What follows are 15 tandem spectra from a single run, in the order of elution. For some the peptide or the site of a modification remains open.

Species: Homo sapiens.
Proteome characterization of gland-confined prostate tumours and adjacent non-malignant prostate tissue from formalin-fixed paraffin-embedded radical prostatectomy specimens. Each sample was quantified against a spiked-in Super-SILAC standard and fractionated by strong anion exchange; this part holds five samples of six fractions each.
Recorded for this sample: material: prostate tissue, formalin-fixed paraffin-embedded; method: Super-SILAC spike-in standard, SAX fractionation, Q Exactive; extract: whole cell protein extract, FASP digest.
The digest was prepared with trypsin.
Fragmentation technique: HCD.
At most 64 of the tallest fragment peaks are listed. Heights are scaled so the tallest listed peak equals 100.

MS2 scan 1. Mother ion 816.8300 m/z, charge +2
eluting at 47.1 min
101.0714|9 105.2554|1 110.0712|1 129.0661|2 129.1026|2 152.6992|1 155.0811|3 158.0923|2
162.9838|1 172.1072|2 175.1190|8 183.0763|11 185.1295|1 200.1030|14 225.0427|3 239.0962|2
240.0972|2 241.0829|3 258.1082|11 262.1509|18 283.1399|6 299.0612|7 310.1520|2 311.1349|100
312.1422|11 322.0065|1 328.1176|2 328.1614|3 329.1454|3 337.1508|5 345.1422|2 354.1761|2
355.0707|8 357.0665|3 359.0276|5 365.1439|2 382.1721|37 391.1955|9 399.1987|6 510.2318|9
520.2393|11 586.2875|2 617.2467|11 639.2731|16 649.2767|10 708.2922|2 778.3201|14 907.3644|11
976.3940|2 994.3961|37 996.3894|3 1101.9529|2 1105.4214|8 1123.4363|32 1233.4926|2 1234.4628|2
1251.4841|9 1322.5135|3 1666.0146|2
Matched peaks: 175.1190 y1+ +R; 262.1509 y2+ +S; 391.1955 y3+ +E; 520.2393 y4+ +E; 649.2767 y5+ +E; 778.3201 y6+ +E; 907.3644 y7+ +E; 994.3961 y8+ +S; 1123.4363 y9+ +E; 183.0763 b2+ +(-17.03)-QA; 311.1349 b3+ +Q; 382.1721 b4+ +A; 510.2318 b5+ +Q; 639.2731 b6+ +E; 158.0923 y1-NH3+; 976.3940 y8-H2O+; 1105.4214 y9-H2O+; 1233.4926 y10-H2O+; 1234.4628 y10-NH3+; 617.2467 y10-H2O++; 365.1439 b4-NH3+; 708.2922 b7-H2O+; 155.0811 a2+; 283.1399 a3+; 354.1761 a4+; 172.1072 int. AQ-CO; 200.1030 int. AQ; 240.0972 int. QE-H2O; 258.1082 int. QE; 328.1614 int. QAQ; 329.1454 int. AQE; 345.1422 int. QES; 399.1987 int. AQAQ; 101.0714 immonium Q
Assignment: (-17.03)-QAQAQESEEEEESR (near certain, 99%)
Elemental formula: C63H97N19O32; Bonds covered: 12 of 13; Taxon: Homo sapiens

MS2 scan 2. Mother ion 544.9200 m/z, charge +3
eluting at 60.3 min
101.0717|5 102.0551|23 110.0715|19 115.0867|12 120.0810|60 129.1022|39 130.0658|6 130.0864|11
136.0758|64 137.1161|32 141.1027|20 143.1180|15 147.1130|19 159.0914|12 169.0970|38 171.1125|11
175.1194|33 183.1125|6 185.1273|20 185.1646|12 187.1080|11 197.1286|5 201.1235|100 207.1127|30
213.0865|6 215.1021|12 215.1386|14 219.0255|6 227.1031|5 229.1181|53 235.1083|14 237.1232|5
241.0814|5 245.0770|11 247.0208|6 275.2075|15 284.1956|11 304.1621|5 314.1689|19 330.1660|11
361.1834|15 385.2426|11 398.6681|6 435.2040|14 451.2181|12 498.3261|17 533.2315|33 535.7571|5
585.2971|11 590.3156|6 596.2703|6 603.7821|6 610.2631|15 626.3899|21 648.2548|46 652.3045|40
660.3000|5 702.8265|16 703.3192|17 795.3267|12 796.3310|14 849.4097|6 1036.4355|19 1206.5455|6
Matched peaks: 147.1130 y1+ +K; 275.2075 y2+ +K; 590.3156 y5+ +EAD; 1036.4355 y9+; 1206.5455 y11+ +AV; 603.7821 y11++; 652.3045 y12++ +P; 435.2040 y12+++; 702.8265 y13++ +T; 229.1181 b2+ +DL; 330.1660 b3+ +T; 129.1022 y1-H2O+; 130.0864 y1-NH3+; 187.1080 y3-NH3++; 201.1235 a2+; 102.0551 immonium E
Assignment: DLTPAVTDN(+0.98)DEADKK (very likely, 90%)
Elemental formula: C67H109N17O30; Bonds covered: 7 of 14; Taxon: Homo sapiens

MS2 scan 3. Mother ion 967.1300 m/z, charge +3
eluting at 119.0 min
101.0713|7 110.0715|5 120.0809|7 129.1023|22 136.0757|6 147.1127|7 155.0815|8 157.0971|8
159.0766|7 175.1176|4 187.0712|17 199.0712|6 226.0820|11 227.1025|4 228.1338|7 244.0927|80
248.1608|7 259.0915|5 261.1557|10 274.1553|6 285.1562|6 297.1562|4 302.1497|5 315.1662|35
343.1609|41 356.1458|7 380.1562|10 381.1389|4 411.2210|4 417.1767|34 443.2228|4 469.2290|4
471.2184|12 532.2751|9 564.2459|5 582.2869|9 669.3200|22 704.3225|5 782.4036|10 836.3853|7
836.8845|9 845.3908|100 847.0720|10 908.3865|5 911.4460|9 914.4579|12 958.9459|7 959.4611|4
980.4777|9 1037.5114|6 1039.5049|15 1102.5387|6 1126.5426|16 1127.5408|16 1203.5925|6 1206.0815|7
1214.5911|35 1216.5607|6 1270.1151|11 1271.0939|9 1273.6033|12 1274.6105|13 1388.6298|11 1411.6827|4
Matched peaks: 147.1127 y1+ +K; 261.1557 y2+ +N; 532.2751 y5+ +AAE; 704.3225 y7+ +GD; 914.4579 y9+ +PL; 1102.5387 y11+ +ST; 1203.5925 y12+ +T; 1274.6105 y13+ +A; 1411.6827 y14+ +H; 980.4777 y19++; 1214.5911 y23++; 187.0712 b2+ +DA; 244.0927 b3+ +G; 343.1609 b4+ +V; 471.2184 b5+ +Q; 1126.5426 b22++; 129.1023 y1-H2O+; 443.2228 y4-H2O+; 1206.0815 y23-NH3++; 226.0820 b3-H2O+; 159.0766 a2+; 315.1662 a4+; 157.0971 int. GV; 227.1025 int. PE; 228.1338 int. VQ; 259.0915 int. EE; 285.1562 int. GVQ; 356.1458 int. PEE; 469.2290 int. PEEI; 101.0713 immonium Q; 110.0715 immonium H; 136.0757 immonium Y
Assignment: DAGVQPEEISYINAHATSTPLGDAAENK at M+1 (very likely, 90%)
Elemental formula: C123H192N34O47; Bonds covered: 15 of 27; Taxon: Homo sapiens

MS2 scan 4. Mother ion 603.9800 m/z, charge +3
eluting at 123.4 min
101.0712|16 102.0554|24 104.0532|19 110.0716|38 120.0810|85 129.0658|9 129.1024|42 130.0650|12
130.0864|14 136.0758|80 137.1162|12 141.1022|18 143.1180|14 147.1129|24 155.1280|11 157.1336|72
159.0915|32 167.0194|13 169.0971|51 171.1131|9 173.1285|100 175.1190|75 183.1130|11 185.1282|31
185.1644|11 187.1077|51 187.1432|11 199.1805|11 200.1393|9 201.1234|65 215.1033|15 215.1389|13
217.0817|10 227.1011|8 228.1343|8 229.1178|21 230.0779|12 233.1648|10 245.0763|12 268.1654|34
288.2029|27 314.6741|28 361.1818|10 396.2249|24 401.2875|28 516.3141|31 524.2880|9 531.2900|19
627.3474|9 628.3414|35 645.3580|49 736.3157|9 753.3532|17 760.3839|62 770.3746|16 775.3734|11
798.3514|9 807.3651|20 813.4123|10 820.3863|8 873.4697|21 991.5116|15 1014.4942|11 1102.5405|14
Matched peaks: 175.1190 y1+ +R; 288.2029 y2+ +I; 401.2875 y3+ +L; 516.3141 y4+ +D; 645.3580 y5+ +E; 760.3839 y6+ +D; 873.4697 y7+ +L; 1102.5405 y9+ +N(+0.98)N; 813.4123 y14++; 185.1282 b2+ +AL; 627.3474 y5-H2O+; 157.1336 a2+; 268.1654 int. PAV; 396.2249 int. PAVQ; 101.0712 immonium Q; 102.0554 immonium E
Assignment: ALPAVQQN(+0.98)NLDEDLIR (toss-up, 50%); alternatively ALPAVQQNN(+0.98)LDEDLIR (toss-up, 40%)
Taxon: Homo sapiens

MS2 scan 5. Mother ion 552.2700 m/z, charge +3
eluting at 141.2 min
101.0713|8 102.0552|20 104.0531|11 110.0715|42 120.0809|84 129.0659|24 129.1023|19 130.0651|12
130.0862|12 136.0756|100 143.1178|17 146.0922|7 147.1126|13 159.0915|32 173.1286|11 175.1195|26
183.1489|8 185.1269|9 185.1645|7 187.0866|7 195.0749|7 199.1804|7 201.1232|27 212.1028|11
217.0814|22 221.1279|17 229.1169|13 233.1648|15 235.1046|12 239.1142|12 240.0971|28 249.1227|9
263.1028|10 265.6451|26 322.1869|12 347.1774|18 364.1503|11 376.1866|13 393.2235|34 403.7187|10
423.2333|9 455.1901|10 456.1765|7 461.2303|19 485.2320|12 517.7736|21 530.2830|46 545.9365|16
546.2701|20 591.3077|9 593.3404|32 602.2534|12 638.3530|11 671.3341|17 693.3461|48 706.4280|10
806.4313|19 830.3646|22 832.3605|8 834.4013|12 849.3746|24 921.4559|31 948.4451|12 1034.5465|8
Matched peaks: 175.1195 y1+ +R; 322.1869 y2+ +F; 393.2235 y3+ +A; 530.2830 y4+ +H; 265.6451 y4++; 693.3461 y5+ +Y; 347.1774 y5++; 806.4313 y6+ +I; 403.7187 y6++; 921.4559 y7+ +D; 461.2303 y7++; 1034.5465 y8+ +L; 517.7736 y8++; 591.3077 y9++ +F; 239.1142 b2-H2O+; 240.0971 b2-NH3+; 455.1901 b4-H2O+; 456.1765 b4-NH3+; 602.2534 b5-H2O+; 830.3646 b7-H2O+; 101.0713 a1+; 545.9365 p-H2O+++; 201.1232 int. LD-CO; 217.0814 int. TD; 229.1169 int. LD; 263.1028 int. DF; 364.1503 int. TDF; 376.1866 int. DFL; 110.0715 immonium H; 120.0809 immonium F; 136.0756 immonium Y; 546.2701 p-H2O+++ isotope
Assignment: QQTDFLDIYHAFR at M+1 (very likely, 90%)
Elemental formula: C76H108N20O22; Bonds covered: 9 of 12; Taxon: Homo sapiens

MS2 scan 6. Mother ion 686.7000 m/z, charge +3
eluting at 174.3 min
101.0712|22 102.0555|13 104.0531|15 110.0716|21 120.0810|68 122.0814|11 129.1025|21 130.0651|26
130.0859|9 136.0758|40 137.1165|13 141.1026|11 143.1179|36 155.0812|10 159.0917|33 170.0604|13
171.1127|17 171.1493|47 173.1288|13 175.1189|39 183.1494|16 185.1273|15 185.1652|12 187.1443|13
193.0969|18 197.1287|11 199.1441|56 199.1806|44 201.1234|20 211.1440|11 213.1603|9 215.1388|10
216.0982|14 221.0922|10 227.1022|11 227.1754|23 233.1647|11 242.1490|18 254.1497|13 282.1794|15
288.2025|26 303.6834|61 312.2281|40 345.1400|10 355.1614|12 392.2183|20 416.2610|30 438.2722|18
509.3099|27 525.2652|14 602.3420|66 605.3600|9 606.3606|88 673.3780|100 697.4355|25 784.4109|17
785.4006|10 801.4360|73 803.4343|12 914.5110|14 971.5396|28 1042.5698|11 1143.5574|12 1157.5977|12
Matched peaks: 175.1189 y1+ +R; 288.2025 y2+ +L; 416.2610 y3+ +Q; 602.3420 y4+ +W; 673.3780 y5+ +A; 801.4360 y6+ +Q; 914.5110 y7+ +L; 971.5396 y8+ +G; 1042.5698 y9+ +A; 1157.5977 y10+ +D; 199.1441 b2+ +VV; 312.2281 b3+ +L; 784.4109 y6-NH3+; 171.1493 a2+; 242.1490 int. AGL; 345.1400 int. SQE; 101.0712 immonium Q; 102.0555 immonium E; 104.0531 immonium M; 159.0917 immonium W
Assignment: VVLLSQEMDAGLQAWQLR at M+1 (very likely, 90%)
Elemental formula: C91H149N25O27S; Bonds covered: 12 of 17; Taxon: Homo sapiens

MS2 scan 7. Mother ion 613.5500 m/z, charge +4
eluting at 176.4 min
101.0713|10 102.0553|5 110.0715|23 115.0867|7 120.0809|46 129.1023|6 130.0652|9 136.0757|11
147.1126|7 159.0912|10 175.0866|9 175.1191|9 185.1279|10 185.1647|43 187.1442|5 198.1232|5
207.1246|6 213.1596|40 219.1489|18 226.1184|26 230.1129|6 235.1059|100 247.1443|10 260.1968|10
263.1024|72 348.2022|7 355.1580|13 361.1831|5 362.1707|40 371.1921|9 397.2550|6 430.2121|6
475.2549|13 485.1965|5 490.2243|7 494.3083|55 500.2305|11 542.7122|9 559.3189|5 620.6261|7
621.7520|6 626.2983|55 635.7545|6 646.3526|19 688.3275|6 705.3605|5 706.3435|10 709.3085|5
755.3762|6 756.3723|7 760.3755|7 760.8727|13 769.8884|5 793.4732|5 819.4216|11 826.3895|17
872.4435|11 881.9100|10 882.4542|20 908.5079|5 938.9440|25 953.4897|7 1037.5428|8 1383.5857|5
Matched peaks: 147.1126 y1+ +K; 260.1968 y2+ +L; 397.2550 y3+ +H; 494.3083 y4+ +P; 793.4732 y6+ +WI; 1037.5428 y8+ +ED; 760.8727 y12++; 826.3895 y13++ +M; 938.9440 y15++ +PQ; 626.2983 y15+++; 263.1024 b2+ +DF; 362.1707 b3+ +V; 475.2549 b4+ +L; 129.1023 y1-H2O+; 881.9100 y14-NH3++; 235.1059 a2+; 185.1647 int. VL-CO; 198.1232 int. PQ-CO; 213.1596 int. VL; 226.1184 int. PQ; 348.2022 int. IPH; 709.3085 int. PQMSQH; 101.0713 immonium Q; 102.0553 immonium E; 110.0715 immonium H; 120.0809 immonium F; 159.0912 immonium W
Assignment: DFVLVPQMSQHMEDWIPHLK at M+1 (likely, 80%); alternatively DFVLVPQ(+0.98)MSQHMEDWIPHLK (long shot, 10%)
Taxon: Homo sapiens
Another precursor seems to contribute: VFTTQELVQAFTHAPATLEADR/4 at m/z 612.06, with 175.1191 y1+; 247.1443 b2+; 361.1831 y3+; 490.2243 y4+; 706.3435 b6+; 819.4216 b7+; 872.4435 y8+

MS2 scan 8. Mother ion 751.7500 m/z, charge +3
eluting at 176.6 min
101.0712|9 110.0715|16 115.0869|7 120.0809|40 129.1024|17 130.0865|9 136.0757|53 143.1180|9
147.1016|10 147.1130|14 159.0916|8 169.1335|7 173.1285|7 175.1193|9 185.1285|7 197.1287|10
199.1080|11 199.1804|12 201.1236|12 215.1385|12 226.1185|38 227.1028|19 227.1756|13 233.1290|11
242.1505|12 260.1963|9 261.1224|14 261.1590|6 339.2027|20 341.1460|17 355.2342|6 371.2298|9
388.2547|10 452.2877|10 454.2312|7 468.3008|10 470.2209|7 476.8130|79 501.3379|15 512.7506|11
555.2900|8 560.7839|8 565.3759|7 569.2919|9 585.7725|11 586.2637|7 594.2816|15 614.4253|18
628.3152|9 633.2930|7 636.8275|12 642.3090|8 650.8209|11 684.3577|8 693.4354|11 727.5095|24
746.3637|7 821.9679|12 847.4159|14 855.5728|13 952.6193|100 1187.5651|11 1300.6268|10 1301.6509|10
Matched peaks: 147.1130 y1+ +K; 260.1963 y2+ +L; 388.2547 y3+ +Q; 501.3379 y4+ +L; 614.4253 y5+ +L; 727.5095 y6+ +I; 855.5728 y7+ +Q; 952.6193 y8+ +P; 476.8130 y8++; 261.1224 b2+ +YP; 633.2930 b5+ +EDK; 746.3637 b6+ +I; 847.4159 b7+ +T; 1187.5651 b10+ +PEN; 594.2816 b10++; 1300.6268 b11+ +L; 650.8209 b11++; 129.1024 y1-H2O+; 130.0865 y1-NH3+; 371.2298 y3-NH3+; 468.3008 y8-NH3++; 585.7725 b10-NH3++; 642.3090 b11-NH3++; 233.1290 a2+; 197.1287 int. IT-H2O; 199.1080 int. TP; 199.1804 int. IL-CO; 215.1385 int. IT; 226.1185 int. PQ; 227.1028 int. PE; 227.1756 int. IL; 242.1505 int. QI; 339.2027 int. LPQ; 341.1460 int. PEN; 355.2342 int. QIL; 452.2877 int. LPQI; 454.2312 int. PENL; 470.2209 int. PEDK; 684.3577 int. PEDKIT; 101.0712 immonium Q; 136.0757 immonium Y
Assignment: YPEDKITPENLPQILLQLK at M+1 (very likely, 90%)
Elemental formula: C104H170N24O31; Bonds covered: 13 of 18; Taxon: Homo sapiens

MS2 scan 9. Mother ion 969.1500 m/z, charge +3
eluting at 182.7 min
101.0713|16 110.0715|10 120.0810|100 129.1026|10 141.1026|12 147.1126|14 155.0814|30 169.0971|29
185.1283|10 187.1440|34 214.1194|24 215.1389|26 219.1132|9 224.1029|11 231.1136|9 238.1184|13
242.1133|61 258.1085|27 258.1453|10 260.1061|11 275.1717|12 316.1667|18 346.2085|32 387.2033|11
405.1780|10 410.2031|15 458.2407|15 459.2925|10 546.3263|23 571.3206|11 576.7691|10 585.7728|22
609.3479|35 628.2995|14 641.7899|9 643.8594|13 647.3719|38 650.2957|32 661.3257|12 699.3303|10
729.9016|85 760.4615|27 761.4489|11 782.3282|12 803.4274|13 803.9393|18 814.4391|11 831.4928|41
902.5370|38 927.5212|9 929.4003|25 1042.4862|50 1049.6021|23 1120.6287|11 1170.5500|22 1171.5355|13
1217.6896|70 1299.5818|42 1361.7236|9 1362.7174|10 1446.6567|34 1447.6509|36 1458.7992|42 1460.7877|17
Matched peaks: 147.1126 y1+ +K; 275.1717 y2+ +Q; 346.2085 y3+ +A; 459.2925 y4+ +I; 546.3263 y5+ +S; 647.3719 y6+ +T; 760.4615 y7+ +L; 831.4928 y8+ +A; 902.5370 y9+ +A; 1049.6021 y10+ +F; 1120.6287 y11+ +A; 1217.6896 y12+ +P; 609.3479 y12++; 1361.7236 y14+ +GS; 1458.7992 y15+ +P; 729.9016 y15++; 803.4274 y16++ +F; 215.1389 b2+ +TL; 782.3282 b7+; 929.4003 b8+ +F; 1042.4862 b9+ +I; 1170.5500 b10+ +Q; 585.7728 b10++; 1299.5818 b11+ +E; 650.2957 b11++; 1446.6567 b12+ +F; 129.1026 y1-H2O+; 258.1453 y2-NH3+; 643.8594 y13-H2O++; 576.7691 b10-H2O++; 641.7899 b11-NH3++; 187.1440 a2+; 141.1026 int. PA-CO; 155.0814 int. PG; 169.0971 int. PA; 185.1283 int. AL; 219.1132 int. AF; 224.1029 int. PGS-H2O; 242.1133 int. PGS; 258.1085 int. QE; 316.1667 int. PAF; 387.2033 int. PAFA; 405.1780 int. QEF; 410.2031 int. PGSPA; 458.2407 int. PAFAA; 571.3206 int. PAFAAL; 101.0713 immonium Q; 110.0715 immonium H; 120.0810 immonium F; 1362.7174 y14+ isotope; 1447.6509 b12+ isotope
Assignment: TLEEGHDFIQEFPGSPAFAALTSIAQK at M+1 (very likely, 90%)
Elemental formula: C132H198N32O42; Bonds covered: 20 of 26; Taxon: Homo sapiens

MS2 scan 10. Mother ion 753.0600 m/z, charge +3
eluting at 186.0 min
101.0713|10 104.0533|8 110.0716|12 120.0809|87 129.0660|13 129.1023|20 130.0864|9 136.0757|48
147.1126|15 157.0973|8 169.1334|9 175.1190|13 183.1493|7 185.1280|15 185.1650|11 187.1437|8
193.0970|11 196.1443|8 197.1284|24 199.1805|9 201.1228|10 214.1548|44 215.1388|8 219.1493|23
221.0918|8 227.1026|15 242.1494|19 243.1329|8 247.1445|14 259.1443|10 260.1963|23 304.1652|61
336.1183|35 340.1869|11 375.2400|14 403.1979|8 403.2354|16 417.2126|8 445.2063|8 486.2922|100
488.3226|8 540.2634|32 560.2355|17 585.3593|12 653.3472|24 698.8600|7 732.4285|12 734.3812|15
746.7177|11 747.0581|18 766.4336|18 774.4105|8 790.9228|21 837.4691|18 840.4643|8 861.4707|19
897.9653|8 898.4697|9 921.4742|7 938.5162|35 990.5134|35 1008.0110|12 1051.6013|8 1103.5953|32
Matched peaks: 175.1190 y1+ +R; 540.2634 y4+ +HNN; 653.3472 y5+ +L; 766.4336 y6+ +L; 837.4691 y7+ +A; 938.5162 y8+ +T; 1051.6013 y9+ +I; 698.8600 y12++ +EDT; 734.3812 y13++ +A; 790.9228 y14++ +L; 840.4643 y15++ +V; 897.9653 y16++ +D; 1008.0110 y18++ +GY; 242.1494 b2+ +QI; 445.2063 b4-NH3+; 560.2355 b5-NH3+; 101.0713 a1+; 214.1548 a2+; 746.7177 p-H2O+++; 336.1183 int. GYD; 110.0716 immonium H; 136.0757 immonium Y; 747.0581 p-H2O+++ isotope; 898.4697 y16++ isotope
Assignment: QIGYDVLAEDTITALLHNNR at M+1 (very likely, 90%)
Elemental formula: C98H158N28O33; Bonds covered: 13 of 19; Taxon: Homo sapiens

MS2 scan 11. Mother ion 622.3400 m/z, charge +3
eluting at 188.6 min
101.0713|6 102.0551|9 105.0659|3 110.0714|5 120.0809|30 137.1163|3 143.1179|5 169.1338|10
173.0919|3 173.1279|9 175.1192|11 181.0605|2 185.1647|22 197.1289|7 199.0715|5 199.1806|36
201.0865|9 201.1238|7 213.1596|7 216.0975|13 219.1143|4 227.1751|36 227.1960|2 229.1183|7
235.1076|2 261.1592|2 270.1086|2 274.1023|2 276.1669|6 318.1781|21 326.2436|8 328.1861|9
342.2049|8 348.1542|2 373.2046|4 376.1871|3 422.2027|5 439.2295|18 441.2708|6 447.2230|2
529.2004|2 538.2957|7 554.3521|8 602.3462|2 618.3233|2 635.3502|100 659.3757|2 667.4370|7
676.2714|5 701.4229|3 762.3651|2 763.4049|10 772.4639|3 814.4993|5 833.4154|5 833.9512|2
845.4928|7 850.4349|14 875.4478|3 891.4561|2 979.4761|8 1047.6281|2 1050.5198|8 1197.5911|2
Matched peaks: 175.1192 y1+ +R; 276.1669 y2+ +T; 439.2295 y3+ +Y; 538.2957 y4+ +V; 635.3502 y5+ +P; 318.1781 y5++; 763.4049 y6+ +Q; 850.4349 y7+ +S; 979.4761 y8+ +E; 1050.5198 y9+ +A; 1197.5911 y10+ +F; 227.1751 b2+ +LL; 326.2436 b3+ +V; 554.3521 b5+ +LD; 667.4370 b6+ +L; 814.4993 b7+ +F; 422.2027 y3-NH3+; 618.3233 y5-NH3+; 373.2046 y6-H2O++; 833.4154 y7-NH3+; 199.1806 a2+; 169.1338 int. PV-CO; 173.0919 int. AE-CO; 185.1647 int. LV-CO; 197.1289 int. PV; 201.0865 int. AE; 201.1238 int. LD-CO; 213.1596 int. LV; 216.0975 int. SQ; 219.1143 int. FA; 229.1183 int. LD; 261.1592 int. LF; 328.1861 int. VLD; 348.1542 int. FAE; 376.1871 int. DLF; 441.2708 int. LVLD; 447.2230 int. DLFA; 101.0713 immonium Q; 102.0551 immonium E; 120.0809 immonium F
Assignment: LLVLDLFAESQPVYTR at M+1 (very likely, 90%)
Elemental formula: C87H138N20O25; Bonds covered: 13 of 15; Taxon: Homo sapiens

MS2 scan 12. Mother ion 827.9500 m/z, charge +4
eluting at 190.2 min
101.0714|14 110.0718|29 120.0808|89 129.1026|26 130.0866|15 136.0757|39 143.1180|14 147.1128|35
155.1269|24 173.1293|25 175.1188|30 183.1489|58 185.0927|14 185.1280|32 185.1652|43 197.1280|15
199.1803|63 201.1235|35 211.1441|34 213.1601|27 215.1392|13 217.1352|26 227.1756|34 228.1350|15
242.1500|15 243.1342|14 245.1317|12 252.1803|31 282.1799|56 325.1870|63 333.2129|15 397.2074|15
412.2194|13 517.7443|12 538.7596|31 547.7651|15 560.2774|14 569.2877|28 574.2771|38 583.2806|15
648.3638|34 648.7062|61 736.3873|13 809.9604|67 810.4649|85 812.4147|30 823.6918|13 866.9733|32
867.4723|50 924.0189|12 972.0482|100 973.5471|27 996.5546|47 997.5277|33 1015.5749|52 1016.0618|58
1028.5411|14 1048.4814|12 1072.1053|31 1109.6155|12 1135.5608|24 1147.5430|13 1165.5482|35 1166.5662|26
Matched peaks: 147.1128 y1+ +K; 333.2129 y3+ +SV; 812.4147 y7+; 996.5546 y9+ +AL; 1109.6155 y10+ +I; 809.9604 y15++; 866.9733 y16++ +N; 972.0482 y18++ +PL; 648.3638 y18+++; 1015.5749 y19++ +S; 1072.1053 y20++ +L; 227.1756 b2+ +LL; 547.7651 b11++; 1165.5482 b12+ +A; 583.2806 b12++; 129.1026 y1-H2O+; 130.0866 y1-NH3+; 538.7596 b11-H2O++; 1147.5430 b12-H2O+; 574.2771 b12-H2O++; 199.1803 a2+; 325.1870 int. PLN; 397.2074 int. PGEL; 412.2194 int. SPLN; 101.0714 immonium Q; 110.0718 immonium H; 810.4649 y15++ isotope; 867.4723 y16++ isotope
Assignment: LLGTQHGEGNSALSPLNPGELLIALHNIDSVK at M+1 (very likely, 90%)
Elemental formula: C145H239N41O47; Bonds covered: 12 of 31; Taxon: Homo sapiens

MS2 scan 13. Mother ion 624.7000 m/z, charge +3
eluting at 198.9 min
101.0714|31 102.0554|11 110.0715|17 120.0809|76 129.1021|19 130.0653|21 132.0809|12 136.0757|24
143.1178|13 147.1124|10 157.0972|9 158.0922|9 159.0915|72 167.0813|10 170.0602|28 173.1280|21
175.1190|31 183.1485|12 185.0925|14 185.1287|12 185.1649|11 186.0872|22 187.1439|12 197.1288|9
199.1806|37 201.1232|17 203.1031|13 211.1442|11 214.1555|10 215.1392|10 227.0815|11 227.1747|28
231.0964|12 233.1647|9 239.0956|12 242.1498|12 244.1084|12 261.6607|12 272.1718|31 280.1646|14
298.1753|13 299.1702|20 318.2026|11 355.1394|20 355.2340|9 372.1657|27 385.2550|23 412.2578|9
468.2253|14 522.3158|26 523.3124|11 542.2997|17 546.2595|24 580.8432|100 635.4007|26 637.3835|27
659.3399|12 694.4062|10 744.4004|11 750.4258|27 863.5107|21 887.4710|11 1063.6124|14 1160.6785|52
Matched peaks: 175.1190 y1+ +R; 272.1718 y2+ +P; 385.2550 y3+ +L; 522.3158 y4+ +H; 261.6607 y4++; 635.4007 y5+ +L; 318.2026 y5++; 750.4258 y6+ +D; 863.5107 y7+ +L; 1160.6785 y10+ +PSL; 580.8432 y10++; 637.3835 y11++ +L; 244.1084 b2+ +WG; 372.1657 b3+ +Q; 158.0922 y1-NH3+; 523.3124 y9-H2O++; 355.1394 b3-NH3+; 468.2253 b4-NH3+; 157.0972 int. PS-CO; 167.0813 int. PS-H2O; 173.1280 int. SL-CO; 183.1485 int. LP-CO; 185.0925 int. PS; 186.0872 int. GQ; 199.1806 int. LL-CO; 201.1232 int. SL; 211.1442 int. LP; 214.1555 int. QL-CO; 227.1747 int. LL; 242.1498 int. QL; 280.1646 int. LPS-H2O; 298.1753 int. LPS; 299.1702 int. GQL; 355.2340 int. QLL; 412.2578 int. GQLL; 101.0714 immonium Q; 110.0715 immonium H; 159.0915 immonium W
Assignment: WGQLLLPSLLDLHLPR at M+1 (very likely, 90%)
Elemental formula: C89H143N23O21; Bonds covered: 11 of 15; Taxon: Homo sapiens

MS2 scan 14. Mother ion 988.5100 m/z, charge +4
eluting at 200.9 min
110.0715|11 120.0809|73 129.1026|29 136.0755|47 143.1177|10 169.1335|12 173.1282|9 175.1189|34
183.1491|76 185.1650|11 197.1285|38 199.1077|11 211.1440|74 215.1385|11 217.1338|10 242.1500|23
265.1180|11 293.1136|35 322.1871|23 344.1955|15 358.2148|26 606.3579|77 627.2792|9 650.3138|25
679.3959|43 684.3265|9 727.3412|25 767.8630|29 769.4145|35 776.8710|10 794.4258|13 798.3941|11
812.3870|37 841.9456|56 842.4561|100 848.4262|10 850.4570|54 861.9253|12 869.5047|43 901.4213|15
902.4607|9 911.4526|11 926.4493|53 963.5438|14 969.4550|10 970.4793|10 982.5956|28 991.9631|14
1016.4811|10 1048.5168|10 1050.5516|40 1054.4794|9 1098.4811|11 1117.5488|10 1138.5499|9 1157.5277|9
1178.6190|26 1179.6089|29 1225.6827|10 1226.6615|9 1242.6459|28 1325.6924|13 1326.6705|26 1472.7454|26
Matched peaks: 175.1189 y1+ +R; 322.1871 y2+ +F; 679.3959 y5+ +PFI; 850.4570 y7+ +GN; 963.5438 y8+ +I; 1178.6190 y10+ +QS; 1325.6924 y11+ +F; 1472.7454 y12+ +F; 841.9456 y14++ +PI; 1326.6705 y22++; 606.3579 b7-NH3+; 143.1177 a2+; 120.0809 immonium F; 136.0755 immonium Y
Assignment: GLVPKGAVVSMYPGTVYQ(+0.98)KYEPIFFQSIGNPFIFR (likely, 65%); alternatively GLVPKGAVVSMYPGTVYQKYEPIFFQSIGNPFIFR at M+1 (long shot, 20%)
Taxon: Homo sapiens

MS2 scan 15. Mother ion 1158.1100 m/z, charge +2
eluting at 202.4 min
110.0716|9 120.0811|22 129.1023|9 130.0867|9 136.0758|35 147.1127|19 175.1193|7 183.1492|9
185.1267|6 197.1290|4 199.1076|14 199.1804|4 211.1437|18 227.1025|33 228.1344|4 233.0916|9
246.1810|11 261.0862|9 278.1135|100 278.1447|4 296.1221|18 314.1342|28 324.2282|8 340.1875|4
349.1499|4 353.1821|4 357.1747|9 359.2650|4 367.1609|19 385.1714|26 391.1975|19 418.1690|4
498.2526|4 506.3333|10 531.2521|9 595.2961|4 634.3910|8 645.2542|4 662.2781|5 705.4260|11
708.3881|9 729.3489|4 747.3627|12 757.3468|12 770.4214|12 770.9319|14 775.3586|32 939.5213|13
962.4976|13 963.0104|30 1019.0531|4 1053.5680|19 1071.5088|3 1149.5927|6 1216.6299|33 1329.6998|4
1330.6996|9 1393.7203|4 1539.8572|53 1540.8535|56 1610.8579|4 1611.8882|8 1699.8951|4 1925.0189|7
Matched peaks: 147.1127 y1+ +K; 246.1810 y2+ +V; 359.2650 y3+ +L; 506.3333 y4+ +F; 634.3910 y5+ +Q; 705.4260 y6+ +A; 939.5213 y8+ +SF; 1053.5680 y9+ +N; 1216.6299 y10+ +Y; 1329.6998 y11+ +I; 1539.8572 y13+ +PL; 770.4214 y13++; 962.4976 y17++; 1019.0531 y18++ +L; 278.1135 b2+ +YN; 391.1975 b3+ +L; 775.3586 b7+; 129.1023 y1-H2O+; 130.0867 y1-NH3+; 261.0862 b2-NH3+; 757.3468 b7-H2O+; 747.3627 a7+; 183.1492 int. LP-CO; 199.1076 int. PE-CO; 211.1437 int. LP; 227.1025 int. PE; 228.1344 int. NL; 296.1221 int. PES-H2O; 314.1342 int. PES; 324.2282 int. PLI; 340.1875 int. LPE; 349.1499 int. NSF; 385.1714 int. PESA; 120.0811 immonium F; 136.0758 immonium Y; 1330.6996 y11+ isotope; 1540.8535 y13+ isotope
Assignment: YNLPESAPLIYNSFAQFLVK at M+1 (very likely, 90%)
Elemental formula: C111H164N24O30; Bonds covered: 13 of 19; Taxon: Homo sapiens